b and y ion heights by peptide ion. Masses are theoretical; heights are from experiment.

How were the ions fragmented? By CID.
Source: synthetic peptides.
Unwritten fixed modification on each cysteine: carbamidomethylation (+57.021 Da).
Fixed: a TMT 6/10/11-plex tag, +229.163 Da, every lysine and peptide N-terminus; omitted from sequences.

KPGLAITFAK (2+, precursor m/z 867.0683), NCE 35
[1357.861,60] <b9>
[1286.824,40] <b8>
[1146.708,999] <y9>
[1139.755,30] <b7>
[1049.656,20] <y8>
[1038.708,70] <b6>
[992.634,30] <y7>
[925.624,90] <b5>
[879.550,50] <y6>
[854.586,50] <b4>
[808.513,60] <y5>
[741.502,20] <b3>
[695.429,180] <y4>
[679.434,20] <b9++>
[594.381,80] <y3>
[587.428,759] <b1>
[570.381,40] <b7++>
[519.857,20] <b6++>
[447.313,80] <y2>
[376.276,80] <y1>

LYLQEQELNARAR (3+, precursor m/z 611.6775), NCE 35
[1133.604,289] <b7>
[1004.561,105] <b6>
[957.522,26] <y8>
[876.503,736] <b5>
[829.464,710] <y7>
[794.438,579] <b11++>
[747.460,710] <b4>
[745.889,447] <y12++>
[700.421,105] <y6>
[664.357,263] <y11++>
[619.402,552] <b3>
[587.337,237] <y5>
[543.786,131] <y9++>
[506.318,710] <b2>
[479.265,999] <y8++>
[473.294,53] <y4>
[415.236,131] <y7++>
[350.714,552] <y6++>
[343.254,263] <b1>
[294.172,53] <y5++>
[246.156,105] <y2>
[175.119,79] <y1>

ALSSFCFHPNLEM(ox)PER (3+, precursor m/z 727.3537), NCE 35
[1179.582,111] <b8>
[1042.523,666] <b7>
[1003.471,444] <b15++>
[1001.472,999] <y8>
[940.427,444] <y15++>
[895.455,333] <b6>
[890.423,222] <b13++>
[816.906,444] <b12++>
[752.384,222] <b11++>
[695.842,222] <b10++>
[677.292,222] <y5>
[590.295,666] <b8++>
[569.769,111] <y9++>
[548.250,111] <y4>
[501.323,111] <b3>
[301.207,111] <b1>

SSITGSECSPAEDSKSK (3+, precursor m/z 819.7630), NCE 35
[1550.684,357] <b13>
[1435.657,48] <b12>
[1406.789,24] <y9>
[1319.757,71] <y8>
[1306.615,36] <b11>
[1222.704,24] <y7>
[1151.667,999] <y6>
[1138.525,143] <b9>
[1071.043,143] <y16++>
[1051.493,71] <b8>
[1041.507,107] <b16++>
[1027.527,143] <y15++>
[1022.625,95] <y5>
[997.991,119] <b15++>
[970.985,392] <y14++>
[920.462,250] <y13++>
[907.598,131] <y4>
[891.951,59] <y12++>
[891.462,155] <b7>
[848.435,83] <y11++>
[783.914,749] <y10++>
[762.419,119] <b6>
[703.898,107] <y9++>
[675.387,95] <b5>
[660.382,380] <y8++>
[618.366,131] <b4>
[611.856,48] <y7++>
[576.337,59] <y6++>
[517.318,107] <b3>
[511.816,166] <y5++>
[463.308,95] <y2>
[454.302,844] <y4++>
[410.786,24] <y3++>
[404.234,95] <b2>
[376.276,155] <y1>
[317.202,48] <b1>

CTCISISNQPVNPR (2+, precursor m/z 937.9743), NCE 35
[1700.830,50] <b13>
[1603.777,310] <b12>
[1489.734,200] <b11>
[1485.748,490] <y13>
[1390.666,30] <b10>
[1384.700,310] <y12>
[1293.613,819] <b9>
[1224.670,270] <y11>
[1165.554,240] <b8>
[1111.585,999] <y10>
[1051.511,220] <b7>
[1024.553,280] <y9>
[964.479,360] <b6>
[911.469,769] <y8>
[851.395,569] <b5>
[824.437,200] <y7>
[764.363,589] <b4>
[710.394,170] <y6>
[692.854,50] <y12++>
[651.279,559] <b3>
[582.336,749] <y5>
[491.249,140] <b2>
[485.283,20] <y4>
[390.201,240] <b1>
[386.215,70] <y3>
[272.172,80] <y2>

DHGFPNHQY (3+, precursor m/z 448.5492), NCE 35
[897.442,10] <b6>
[862.384,20] <y7>
[805.363,10] <y6>
[686.346,150] <b4>
[658.294,470] <y5>
[581.783,90] <b8++>
[561.242,20] <y4>
[539.278,220] <b3>
[517.754,280] <b7++>
[500.225,10] <y8++>
[482.256,100] <b2>
[431.696,20] <y7++>
[403.185,40] <y6++>
[345.197,80] <b1>
[343.677,470] <b4++>
[329.651,999] <y5++>
[310.140,50] <y2>
[270.142,290] <b3++>
[241.632,130] <b2++>
[182.081,10] <y1>

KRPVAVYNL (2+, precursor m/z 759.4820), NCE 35
[1386.862,10] <b8>
[1272.819,130] <b7>
[1109.756,210] <b6>
[1010.688,100] <b5>
[939.650,90] <b4>
[931.536,160] <y8>
[775.435,100] <y7>
[743.529,240] <b2>
[678.382,10] <y6>
[636.913,779] <b7++>
[587.428,200] <b1>
[579.314,30] <y5>
[555.382,999] <b6++>
[508.277,10] <y4>
[505.847,420] <b5++>
[470.329,350] <b4++>
[409.208,30] <y3>
[246.145,20] <y2>

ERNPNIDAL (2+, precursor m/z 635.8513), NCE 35
[1068.564,10] <b7>
[953.537,10] <b6>
[912.490,30] <y8>
[840.453,20] <b5>
[629.357,30] <b3>
[570.304,220] <b8++>
[534.785,999] <b7++>
[515.314,20] <b2>
[477.272,40] <b6++>
[420.730,60] <b5++>
[359.213,10] <b1>

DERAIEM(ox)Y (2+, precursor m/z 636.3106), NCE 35
[943.505,80] <b6>
[927.424,579] <y7>
[814.462,60] <b5>
[798.381,140] <y6>
[701.378,20] <b4>
[630.341,30] <b3>
[571.243,20] <y4>
[545.774,460] <b7++>
[474.240,130] <b2>
[472.256,999] <b6++>
[464.216,50] <y7++>
[458.159,150] <y3>
[407.735,130] <b5++>
[399.694,30] <y6++>
[351.193,70] <b4++>
[345.197,739] <b1>
[329.117,70] <y2>